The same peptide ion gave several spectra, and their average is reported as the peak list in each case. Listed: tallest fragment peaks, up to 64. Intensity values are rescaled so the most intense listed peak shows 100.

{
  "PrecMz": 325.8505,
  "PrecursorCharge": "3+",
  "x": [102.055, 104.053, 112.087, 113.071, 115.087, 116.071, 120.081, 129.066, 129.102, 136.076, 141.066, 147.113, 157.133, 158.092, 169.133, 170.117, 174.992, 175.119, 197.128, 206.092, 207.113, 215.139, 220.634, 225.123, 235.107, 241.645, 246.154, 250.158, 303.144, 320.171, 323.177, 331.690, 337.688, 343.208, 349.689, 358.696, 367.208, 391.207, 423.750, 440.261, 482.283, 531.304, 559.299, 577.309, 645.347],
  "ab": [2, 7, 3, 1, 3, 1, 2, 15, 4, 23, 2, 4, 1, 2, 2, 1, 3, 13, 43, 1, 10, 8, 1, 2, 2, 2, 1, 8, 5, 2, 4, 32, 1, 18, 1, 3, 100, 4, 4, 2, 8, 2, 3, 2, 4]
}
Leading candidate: EIAYRPAR, probability 0.99
Elemental formula: C43H70N14O12
Calculated mass: 974.5298 Da
Explained intensity: 71%
Bond coverage: 7 of 7
Order taken from the database: none
Fragment ions:
a1: 102.06
immonium R-NH3: 112.09
immonium Y: 136.08
y1-NH3: 158.09
y1: 175.12
int. AY-CO: 207.11
a2: 215.14
b2-H2O: 225.12
int. AY: 235.11
y4-NH3++: 241.65
y2: 246.15
y4++: 250.16
precursor-NH3+++: 320.17
y5-NH3++: 323.18
y5++: 331.69
y3: 343.21
y6-NH3++: 358.70
y6++: 367.21
int. AYR: 391.21
y7++: 423.75
y4-NH3: 482.28
y5-NH3: 645.35

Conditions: Taxon: Escherichia coli. The technique used to fragment the peptides was HCD.